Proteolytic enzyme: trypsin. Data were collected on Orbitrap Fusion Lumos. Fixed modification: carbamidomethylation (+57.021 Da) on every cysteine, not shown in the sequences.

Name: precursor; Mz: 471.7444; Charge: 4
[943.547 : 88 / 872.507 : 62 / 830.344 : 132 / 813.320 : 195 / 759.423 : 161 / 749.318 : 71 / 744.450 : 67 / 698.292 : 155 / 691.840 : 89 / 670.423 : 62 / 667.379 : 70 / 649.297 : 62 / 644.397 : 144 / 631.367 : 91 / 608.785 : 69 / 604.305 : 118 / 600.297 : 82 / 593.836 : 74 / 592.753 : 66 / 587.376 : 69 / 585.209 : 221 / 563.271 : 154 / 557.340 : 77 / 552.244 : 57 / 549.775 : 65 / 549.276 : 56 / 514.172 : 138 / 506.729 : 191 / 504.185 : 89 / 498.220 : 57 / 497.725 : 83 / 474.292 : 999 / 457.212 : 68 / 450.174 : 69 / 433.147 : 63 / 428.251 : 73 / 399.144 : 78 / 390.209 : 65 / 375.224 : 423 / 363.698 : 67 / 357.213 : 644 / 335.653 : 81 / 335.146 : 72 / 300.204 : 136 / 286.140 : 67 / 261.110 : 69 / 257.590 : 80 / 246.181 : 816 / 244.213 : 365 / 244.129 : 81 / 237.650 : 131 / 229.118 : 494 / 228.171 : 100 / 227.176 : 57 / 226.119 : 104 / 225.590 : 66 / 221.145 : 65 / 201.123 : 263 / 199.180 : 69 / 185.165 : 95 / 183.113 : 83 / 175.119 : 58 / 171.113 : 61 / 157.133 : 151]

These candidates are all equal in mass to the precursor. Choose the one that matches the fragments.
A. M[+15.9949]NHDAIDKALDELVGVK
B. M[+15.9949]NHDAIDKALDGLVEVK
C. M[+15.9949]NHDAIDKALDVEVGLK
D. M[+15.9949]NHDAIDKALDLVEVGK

The answer is B. Matched b and y ions by option: 15 for A, 19 for B, 13 for C and 13 for D.

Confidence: 99%
Fragment assignments:
y2: 246.18
y3: 375.22
y4: 474.29
y4^2: 237.65
y5: 587.38
y6: 644.40
y7: 759.42
y8: 872.51
y9: 943.55
y11^2: 593.84
b3: 399.14
b4: 514.17
b4^2: 257.59
b5: 585.21
b6: 698.29
b7: 813.32
b9^2: 506.73
b10^2: 563.27
b12^2: 649.30
y2-H2O: 228.17
y3-H2O: 357.21
b3-CH4SO: 335.15
b4-CH4SO: 450.17
b7-CH4SO: 749.32
b9-H2O^2: 497.73
b9-NH3^2: 498.22
int(GL): 171.11
int(ID-CO): 201.12
int(ID): 229.12
int(DK): 244.13
int(LDG): 286.14
int(AIDK): 428.25